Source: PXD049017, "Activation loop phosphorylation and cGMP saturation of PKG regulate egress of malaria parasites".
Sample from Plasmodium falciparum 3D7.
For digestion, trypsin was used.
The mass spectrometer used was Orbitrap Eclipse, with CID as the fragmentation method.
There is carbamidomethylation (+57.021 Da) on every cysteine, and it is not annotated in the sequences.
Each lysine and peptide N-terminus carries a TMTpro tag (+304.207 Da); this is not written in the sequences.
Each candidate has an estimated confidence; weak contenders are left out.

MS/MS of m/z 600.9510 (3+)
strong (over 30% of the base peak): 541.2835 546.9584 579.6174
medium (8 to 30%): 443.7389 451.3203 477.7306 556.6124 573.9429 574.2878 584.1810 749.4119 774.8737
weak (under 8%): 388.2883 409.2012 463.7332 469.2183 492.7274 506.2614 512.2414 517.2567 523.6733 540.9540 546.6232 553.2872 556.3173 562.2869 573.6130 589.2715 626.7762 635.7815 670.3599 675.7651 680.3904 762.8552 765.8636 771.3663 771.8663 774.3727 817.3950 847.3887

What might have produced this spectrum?
NHNM[Oxidation]HS[Phospho]NDK
Confidence: high, 99%

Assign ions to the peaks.
- prec-CH4SO^3, 579.6174
- y4-H3PO4, 749.4119
- y1, 451.3203
- b5^2, 477.7306
- y5-H3PO4^2, 443.7389
- b6-H3PO4^2, 512.2414
- b8^2, 675.7651
- y3, 680.3904
- b8-H3PO4^2, 626.7762
- b4, 817.3950
- b3, 670.3599
- b2, 556.3173
- y5^2, 492.7274
- y4, 847.3887
- b4^2, 409.2012
- y6-H3PO4^2, 517.2567
- b5-NH3^2, 469.2183

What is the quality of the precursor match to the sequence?
Theoretical m/z = 600.9497, thus error = +2.2 ppm.

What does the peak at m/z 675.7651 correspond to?
At m/z 675.7651: b8^2, corresponding to the first 8 residues (NHNMHSND), charge 2+.